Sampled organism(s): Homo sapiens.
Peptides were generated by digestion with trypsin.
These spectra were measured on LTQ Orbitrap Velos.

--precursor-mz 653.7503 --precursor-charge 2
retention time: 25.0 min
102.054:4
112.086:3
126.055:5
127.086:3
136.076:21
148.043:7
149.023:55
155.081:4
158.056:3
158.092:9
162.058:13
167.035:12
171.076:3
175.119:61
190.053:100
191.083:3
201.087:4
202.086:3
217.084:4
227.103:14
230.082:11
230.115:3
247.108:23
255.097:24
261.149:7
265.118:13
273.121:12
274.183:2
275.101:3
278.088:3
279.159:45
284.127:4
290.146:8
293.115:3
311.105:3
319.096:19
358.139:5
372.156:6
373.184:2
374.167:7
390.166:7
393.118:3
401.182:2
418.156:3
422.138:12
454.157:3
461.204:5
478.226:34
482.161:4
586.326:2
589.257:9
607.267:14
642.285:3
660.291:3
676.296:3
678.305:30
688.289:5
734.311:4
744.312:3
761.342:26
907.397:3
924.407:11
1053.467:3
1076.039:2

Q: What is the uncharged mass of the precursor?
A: 1305.486 Da, where the mass equals 2 times (m/z − 1.00728).

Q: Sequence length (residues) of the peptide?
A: Residue count: 10.

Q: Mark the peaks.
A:
175.119,y1
290.146,y2
478.226,y4
607.267,y5
678.305,y6
190.053,b1
319.096,b2
482.161,b3
158.092,y1-NH3
273.121,y2-NH3
373.184,y3-H2O
374.167,y3-NH3
589.257,y5-H2O
660.291,y6-H2O
761.342,y7-CH4SO
924.407,y8-CH4SO
255.097,b2-CH4SO
162.058,a1
201.087,AE internal
217.084,ES internal
265.118,EY-CO internal
275.101,EY-H2O internal
293.115,EY internal
311.105,YM[Oxidation] internal
102.054,immonium E
112.086,immonium R-NH3
136.076,immonium Y

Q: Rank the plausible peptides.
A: [Acetyl]-M[Oxidation]EYM[Oxidation]AESTDR - confident, 99%